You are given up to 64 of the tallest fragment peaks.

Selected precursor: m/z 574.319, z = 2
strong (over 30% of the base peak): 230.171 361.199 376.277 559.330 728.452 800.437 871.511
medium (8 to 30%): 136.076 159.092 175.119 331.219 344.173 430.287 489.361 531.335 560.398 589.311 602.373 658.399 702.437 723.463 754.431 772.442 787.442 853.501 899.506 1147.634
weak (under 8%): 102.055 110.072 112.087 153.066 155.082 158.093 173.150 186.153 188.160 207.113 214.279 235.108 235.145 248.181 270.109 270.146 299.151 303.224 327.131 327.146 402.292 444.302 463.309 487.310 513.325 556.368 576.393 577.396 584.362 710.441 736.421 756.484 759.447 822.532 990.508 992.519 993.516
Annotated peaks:
- 175.119: y1
- 361.199: y2
- 589.311: y4
- 331.219: b1
- 444.302: b2
- 559.330: b3
- 658.399: b4
- 787.442: b5
- 158.093: y1-NH3
- 344.173: y2-NH3
- 303.224: a1
- 531.335: a3
- 759.447: a5
- 1147.634: p
- 102.055: imm E
- 112.087: imm R-NH3
- 159.092: imm W
- 230.171: whole tag
Best match: [+229.1629]-TLDVEWR
Confidence: 0.98
Modified residues: a TMT 6/10/11-plex tag on the N-terminus
Protein: Plexin-B1 (PLXNB1, O43157)
Position in protein: 1802-1808
Protein's organism: Homo sapiens
Neutral mass: 1146.623 Da

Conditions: Organism of origin: Homo sapiens. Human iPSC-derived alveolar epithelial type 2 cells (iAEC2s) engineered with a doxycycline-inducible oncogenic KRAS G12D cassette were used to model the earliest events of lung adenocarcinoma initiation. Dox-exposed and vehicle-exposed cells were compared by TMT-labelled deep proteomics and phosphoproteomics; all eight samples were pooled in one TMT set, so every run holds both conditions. Sample details: strain: iPSC line with NKX2-1 GFP and SFTPC tdTomato reporters; material: iPSC-derived alveolar epithelial type 2 cells; genotype: doxycycline-inducible KRAS G12D in AAVS1; extract: whole proteome; tmt mix: doxycycline vs vehicle. Digestion enzyme: trypsin. Source instrument: Q Exactive HF-X. Processing: isotope clusters collapsed and converted to charge 1; other peaks left as measured.